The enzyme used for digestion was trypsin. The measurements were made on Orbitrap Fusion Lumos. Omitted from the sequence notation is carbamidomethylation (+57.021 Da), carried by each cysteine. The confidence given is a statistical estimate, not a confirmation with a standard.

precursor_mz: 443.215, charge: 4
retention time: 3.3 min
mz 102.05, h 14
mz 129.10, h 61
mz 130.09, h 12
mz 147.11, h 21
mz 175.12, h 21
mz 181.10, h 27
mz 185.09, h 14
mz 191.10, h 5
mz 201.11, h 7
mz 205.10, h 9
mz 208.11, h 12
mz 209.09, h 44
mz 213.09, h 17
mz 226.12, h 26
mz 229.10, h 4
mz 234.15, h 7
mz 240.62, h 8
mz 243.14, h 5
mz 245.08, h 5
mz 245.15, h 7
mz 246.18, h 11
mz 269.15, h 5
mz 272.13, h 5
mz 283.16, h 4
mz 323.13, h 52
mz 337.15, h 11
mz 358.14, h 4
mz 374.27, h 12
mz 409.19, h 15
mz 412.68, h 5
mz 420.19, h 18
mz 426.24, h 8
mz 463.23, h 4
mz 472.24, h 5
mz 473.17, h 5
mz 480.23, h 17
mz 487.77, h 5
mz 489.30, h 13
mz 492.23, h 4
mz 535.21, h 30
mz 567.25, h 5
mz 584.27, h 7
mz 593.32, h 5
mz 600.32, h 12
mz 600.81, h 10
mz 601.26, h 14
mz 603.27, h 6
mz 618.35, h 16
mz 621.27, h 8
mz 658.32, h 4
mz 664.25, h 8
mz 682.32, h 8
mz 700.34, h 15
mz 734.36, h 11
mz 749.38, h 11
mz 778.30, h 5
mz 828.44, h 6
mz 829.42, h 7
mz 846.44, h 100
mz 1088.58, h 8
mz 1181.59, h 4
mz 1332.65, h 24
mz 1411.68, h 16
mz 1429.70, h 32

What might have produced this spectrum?
QPDPDENKPMEDKVK
Certainty: 99%
Alternatives: nothing close

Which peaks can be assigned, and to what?
102.05 is Imm-E, 129.10 is y1-H2O, 130.09 is y1-NH3, 147.11 is y1, 185.09 is internal PD-CO, 201.11 is internal PM-CO, 208.11 is b2-H2O, 209.09 is b2-NH3, 213.09 is internal PD, 226.12 is b2, 229.10 is internal PM, 243.14 is internal NK, 245.08 is internal DE, 245.15 is y4++, 246.18 is y2, 323.13 is b3-H2O, 358.14 is internal PME, 374.27 is y3, 420.19 is b4-H2O, 472.24 is internal EDKV, 473.17 is internal PMED, 487.77 is y8++, 489.30 is y4, 535.21 is b5-H2O, 584.27 is internal PDENK, 618.35 is y5, 658.32 is y11-NH3++, 664.25 is b6-H2O, 700.34 is internal PMEDKV, 749.38 is y6, 778.30 is b7-H2O, 846.44 is y7, 1088.58 is y9, 1332.65 is y11, 1411.68 is y12-H2O, 1429.70 is y12

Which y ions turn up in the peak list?
y1, y2, y3, y4, y5, y6, y7, y8, y9, y11 and y12.

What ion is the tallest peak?
For m/z 846.44, the assignment is y7: the last 7 residues (PMEDKVK), charge 1+.

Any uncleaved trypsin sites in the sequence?
The enzyme failed to cut after K13, giving a count of 1.